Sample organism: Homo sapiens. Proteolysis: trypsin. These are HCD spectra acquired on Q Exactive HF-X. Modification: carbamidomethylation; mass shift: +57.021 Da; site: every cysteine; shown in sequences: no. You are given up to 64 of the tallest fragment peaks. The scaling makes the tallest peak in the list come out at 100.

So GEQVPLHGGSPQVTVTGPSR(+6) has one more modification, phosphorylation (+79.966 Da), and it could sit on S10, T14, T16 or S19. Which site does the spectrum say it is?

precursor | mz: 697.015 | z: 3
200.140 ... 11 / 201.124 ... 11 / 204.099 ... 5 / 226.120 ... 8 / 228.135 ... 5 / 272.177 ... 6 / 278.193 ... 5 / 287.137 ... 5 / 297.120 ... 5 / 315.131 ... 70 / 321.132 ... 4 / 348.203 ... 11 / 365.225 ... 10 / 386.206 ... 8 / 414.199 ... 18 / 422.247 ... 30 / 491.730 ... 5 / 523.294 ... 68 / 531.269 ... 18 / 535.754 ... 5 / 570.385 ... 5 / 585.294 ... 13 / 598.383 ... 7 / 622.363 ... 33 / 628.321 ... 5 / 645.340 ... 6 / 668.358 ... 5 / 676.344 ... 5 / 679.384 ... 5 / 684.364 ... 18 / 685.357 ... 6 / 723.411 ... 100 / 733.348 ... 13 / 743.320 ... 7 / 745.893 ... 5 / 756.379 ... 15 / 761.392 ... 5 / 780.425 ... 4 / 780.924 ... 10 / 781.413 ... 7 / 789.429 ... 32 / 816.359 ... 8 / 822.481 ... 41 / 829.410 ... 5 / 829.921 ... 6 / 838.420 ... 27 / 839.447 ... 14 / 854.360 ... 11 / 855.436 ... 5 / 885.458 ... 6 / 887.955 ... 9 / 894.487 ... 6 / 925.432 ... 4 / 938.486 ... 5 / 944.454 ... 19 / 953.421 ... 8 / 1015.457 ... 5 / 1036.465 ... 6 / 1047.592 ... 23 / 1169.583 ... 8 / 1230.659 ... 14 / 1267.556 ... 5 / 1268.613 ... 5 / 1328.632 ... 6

The modification is on S10: GEQVPLHGGS(ph)PQVTVTGPSR(+6). The fragment evidence, y7 at 723.411, y8 at 822.481 and y10 at 1047.592, agrees with S10 but not with T14. The observation of y5 at 523.294, y7 at 723.411 and y8 at 822.481 is consistent with S10 and inconsistent with T16. Judged by y5 at 523.294, y7 at 723.411 and y8 at 822.481, the fit is to S10 and not to S19.

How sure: 99%
Ion assignments: y3 365.225; y4 422.247; y5 523.294; y6 622.363; y7 723.411; y8 822.481; y10 1047.592; y13 1328.632; y14++ 733.348; y16++ 838.420; y17++ 887.955; b3 315.131; b4 414.199; b7 761.392; b12 1267.556; y13-H3PO4 1230.659; y14-H3PO4++ 684.364; y16-H3PO4++ 789.429; y16-H2O++ 829.410; b3-H2O 297.120; b10-H3PO4 944.454; b12-H3PO4 1169.583; b12-H3PO4++ 585.294; a3 287.137; a4 386.206; int QV-CO 200.140; int VT 201.124; int PQ 226.120; int QV 228.135; int PLH 348.203